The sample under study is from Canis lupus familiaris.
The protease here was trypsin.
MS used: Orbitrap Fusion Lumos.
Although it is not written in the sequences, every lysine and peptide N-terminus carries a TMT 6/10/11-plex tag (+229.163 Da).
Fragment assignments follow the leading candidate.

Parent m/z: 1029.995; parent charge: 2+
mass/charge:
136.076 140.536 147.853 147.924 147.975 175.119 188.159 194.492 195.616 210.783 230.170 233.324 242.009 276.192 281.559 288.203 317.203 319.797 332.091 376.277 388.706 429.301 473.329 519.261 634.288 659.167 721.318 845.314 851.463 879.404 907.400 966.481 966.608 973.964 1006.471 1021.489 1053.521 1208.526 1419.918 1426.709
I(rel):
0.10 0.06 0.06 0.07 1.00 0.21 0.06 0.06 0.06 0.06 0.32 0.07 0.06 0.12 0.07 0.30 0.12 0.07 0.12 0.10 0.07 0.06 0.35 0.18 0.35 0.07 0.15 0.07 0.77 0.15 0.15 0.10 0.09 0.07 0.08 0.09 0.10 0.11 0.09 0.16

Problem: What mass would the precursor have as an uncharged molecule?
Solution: Taking the proton mass 1.00728 off the m/z and then multiplying by 2 gives 2057.975 Da.

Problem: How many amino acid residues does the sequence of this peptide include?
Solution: Number of residues: 16.

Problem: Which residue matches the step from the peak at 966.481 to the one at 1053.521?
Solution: Observed difference: 87.040. Matching residue: serine (S). Residue mass: 87.032.

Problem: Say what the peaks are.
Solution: 175.119 is y1, 288.203 is y2, 851.463 is y7, 966.481 is y8, 1053.521 is y9, 317.203 is b1, 519.261 is b3, 634.288 is b4, 721.318 is b5, 907.400 is b6, 1006.471 is b7, 1208.526 is b9, 879.404 is a6, 1021.489 is precursor-NH3^2+, 136.076 is imm(Y), 230.170 is intact tag

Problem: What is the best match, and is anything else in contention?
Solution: SSDDSWVSN[Deamidated]GTYLELR (prob. 0.99)

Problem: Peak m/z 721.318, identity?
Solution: The signal at m/z 721.318 is annotated b5: the first 5 residues (SSDDS), charge 1+.